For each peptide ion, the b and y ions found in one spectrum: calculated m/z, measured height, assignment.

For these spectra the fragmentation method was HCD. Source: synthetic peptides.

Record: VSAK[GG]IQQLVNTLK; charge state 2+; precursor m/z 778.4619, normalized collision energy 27
<peaks>
(943.557, 100) <y8>
(1056.641, 95) <y9>
(685.412, 59) <y11++>
(613.367, 45) <b5>
(500.283, 43) <b4>
(475.287, 38) <y4>
(649.893, 36) <y10++>
(728.928, 33) <y12++>
(815.499, 31) <y7>
(574.356, 26) <y5>
(687.440, 25) <y6>
(1081.636, 17) <b9>
(361.245, 14) <y3>
(741.425, 14) <b6>
(982.568, 13) <b8>
(147.113, 12) <y1>
(260.197, 11) <y2>
(869.484, 7) <b7>
(1298.779, 7) <y10>
(648.867, 5) <b11++>
(187.108, 4) <b2>
(1195.679, 4) <b10>
(1296.727, 4) <b11>
(1369.816, 4) <y11>
(1409.811, 4) <b12>
(258.145, 2) <b3>
(472.282, 2) <y8++>
(705.409, 2) <b12++>
(1456.848, 2) <y12>
</peaks>

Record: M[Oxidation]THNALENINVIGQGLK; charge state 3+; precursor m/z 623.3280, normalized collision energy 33
<peaks>
(615.382, 100) <y6>
(927.399, 98) <b8>
(502.298, 97) <y5>
(828.494, 82) <y8>
(714.451, 44) <y7>
(813.356, 43) <b7>
(571.229, 42) <b5>
(684.313, 42) <b6>
(464.203, 27) <b8++>
(147.113, 20) <y1>
(317.218, 19) <y3>
(500.192, 13) <b4>
(520.745, 13) <b9++>
(445.277, 11) <y4>
(1040.483, 11) <b9>
(260.197, 6) <y2>
(407.182, 6) <b7++>
(1154.526, 6) <b10>
(683.843, 4) <b12++>
(286.118, 3) <b5++>
</peaks>

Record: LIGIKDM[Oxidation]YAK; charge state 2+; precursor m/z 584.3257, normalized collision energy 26
<peaks>
(941.476, 100) <y8>
(471.242, 88) <y8++>
(527.784, 37) <y9++>
(771.371, 34) <y6>
(227.175, 29) <b2>
(284.197, 21) <b3>
(147.113, 15) <y1>
(640.403, 13) <b6>
(1021.539, 13) <b9>
(643.276, 12) <y5>
(397.281, 9) <b4>
(884.455, 7) <y7>
(950.502, 7) <b8>
(218.150, 5) <y2>
(475.754, 3) <b8++>
(1054.560, 3) <y9>
(381.213, 2) <y3>
(386.189, 2) <y6++>
(787.438, 2) <b7>
</peaks>

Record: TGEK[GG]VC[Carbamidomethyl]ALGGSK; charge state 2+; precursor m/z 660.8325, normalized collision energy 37
<peaks>
(692.340, 100) <y7>
(791.408, 79) <y8>
(348.188, 69) <y4>
(461.272, 36) <y5>
(532.309, 31) <y6>
(291.166, 20) <y3>
(159.076, 19) <b2>
(234.145, 17) <y2>
(147.113, 14) <y1>
(1033.546, 14) <y9>
(530.257, 12) <b4>
(288.119, 9) <b3>
(517.277, 7) <y9++>
(629.325, 6) <b5>
(1162.589, 3) <y10>
(581.798, 2) <y10++>
(860.393, 2) <b7>
(973.477, 2) <b8>
(1219.610, 2) <y11>
</peaks>

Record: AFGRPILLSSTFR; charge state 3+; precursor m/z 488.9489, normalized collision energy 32
<peaks>
(597.299, 100) <y5>
(623.867, 78) <y11++>
(755.456, 53) <b7>
(710.383, 35) <y6>
(642.372, 33) <b6>
(510.267, 32) <y4>
(697.401, 26) <y12++>
(423.235, 13) <y3>
(175.119, 10) <y1>
(432.235, 8) <b4>
(1033.604, 7) <y9>
(219.113, 6) <b2>
(322.187, 6) <y2>
(868.540, 6) <b8>
(378.232, 5) <b7++>
(823.467, 5) <y7>
(265.148, 3) <b5++>
(321.690, 3) <b6++>
(434.774, 2) <b8++>
(517.306, 2) <y9++>
</peaks>

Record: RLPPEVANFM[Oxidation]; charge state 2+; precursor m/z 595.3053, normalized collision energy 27
<peaks>
(877.489, 100) <b8>
(166.053, 75) <y1>
(313.122, 74) <y2>
(1024.557, 54) <b9>
(692.409, 53) <b6>
(763.446, 52) <b7>
(270.192, 40) <b2>
(593.341, 29) <b5>
(920.418, 29) <y8>
(512.782, 18) <b9++>
(427.165, 15) <y3>
(498.202, 13) <y4>
(346.708, 9) <b6++>
(382.227, 9) <b7++>
(367.245, 6) <b3>
(439.248, 6) <b8++>
(823.365, 6) <y7>
(597.270, 4) <y5>
</peaks>